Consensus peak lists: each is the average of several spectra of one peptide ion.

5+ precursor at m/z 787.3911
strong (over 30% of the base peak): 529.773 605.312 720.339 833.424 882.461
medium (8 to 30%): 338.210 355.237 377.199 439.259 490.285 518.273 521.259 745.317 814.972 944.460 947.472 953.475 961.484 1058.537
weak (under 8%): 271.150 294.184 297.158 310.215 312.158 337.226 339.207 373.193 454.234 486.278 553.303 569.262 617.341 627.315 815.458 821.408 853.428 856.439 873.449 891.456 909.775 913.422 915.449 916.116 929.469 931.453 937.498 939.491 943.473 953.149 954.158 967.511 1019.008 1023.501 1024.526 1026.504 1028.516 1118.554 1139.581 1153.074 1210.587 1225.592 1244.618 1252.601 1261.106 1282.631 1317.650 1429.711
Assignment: QLLTDNMDILHAMKDALMKYETIDAPQIDDLMAR
Confidence: 90%
Modifications: none; Calculated mass: 3931.9192 Da; Backbone bonds with an ion: 8 of 33; Taxon: Escherichia coli; Residues whose order the peaks leave open: Q1-L3, T4-A25, M32-R34
Peak identities: 297.158 [APQ internal] | 337.226 [b3-H2O] | 338.210 [b3-NH3] | 339.207 [PQI internal] | 355.237 [b3] | 377.199 [y3] | 439.259 [b4-NH3] | 454.234 [PQID internal] | 490.285 [y4] | 521.259 [y9-NH3^2] | 529.773 [y9^2] | 553.303 [b5-H2O] | 569.262 [PQIDD internal] | 605.312 [y5] | 720.339 [y6] | 833.424 [y7] | 913.422 [b8-H2O] | 943.473 [y8-H2O] | 944.460 [y8-NH3] | 961.484 [y8] | 1019.008 [b18-H2O^2] | 1026.504 [b9-H2O] | 1058.537 [y9] | 1139.581 [b10-H2O] | 1429.711 [b25-NH3^2]

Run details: Source organism: Escherichia coli. Fragmentation = HCD.